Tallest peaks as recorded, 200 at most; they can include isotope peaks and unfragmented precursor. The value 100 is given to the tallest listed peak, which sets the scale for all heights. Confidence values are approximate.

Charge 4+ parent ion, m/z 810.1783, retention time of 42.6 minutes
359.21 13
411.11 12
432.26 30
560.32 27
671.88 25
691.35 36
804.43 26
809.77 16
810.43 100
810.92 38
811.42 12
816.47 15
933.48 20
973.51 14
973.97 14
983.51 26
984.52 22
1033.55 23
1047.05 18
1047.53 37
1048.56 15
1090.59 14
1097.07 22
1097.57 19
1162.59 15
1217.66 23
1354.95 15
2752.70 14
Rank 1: HPGVVQVVDQNVDAARPYFVLELMQGSLR
Reliability: 90%
Modifications: none
Elemental formula: C144H229N41O42S
Calculated mass: 3236.6765 Da
Error: +2.4 ppm
Intensity explained: 34%
Cleavages seen: 10 of 28
Observed mass: 3236.684 Da
Peak assignments:
ion	m/z
b7++	359.21
y4+	432.26
y5+	560.32
y6+	691.35
y7+	804.43
b8+	816.47
y8+	933.48
b18++	973.51
y17++	983.51
b19++	1047.05

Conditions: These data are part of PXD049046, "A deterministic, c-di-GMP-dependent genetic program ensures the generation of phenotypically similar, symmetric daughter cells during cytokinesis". Biological source: Myxococcus xanthus. Experimental condition: material: cells; treatment: biotin 100 µM and cephalexin 35 µg/ml; time: 4 h; medium: 1% CTT liquid medium; extract: streptavidin enrichment of biotinylated proteins, on-bead tryptic digest. enzyme=trypsin. The fragmentation method was HCD, and the measurements were made on Orbitrap Exploris 480.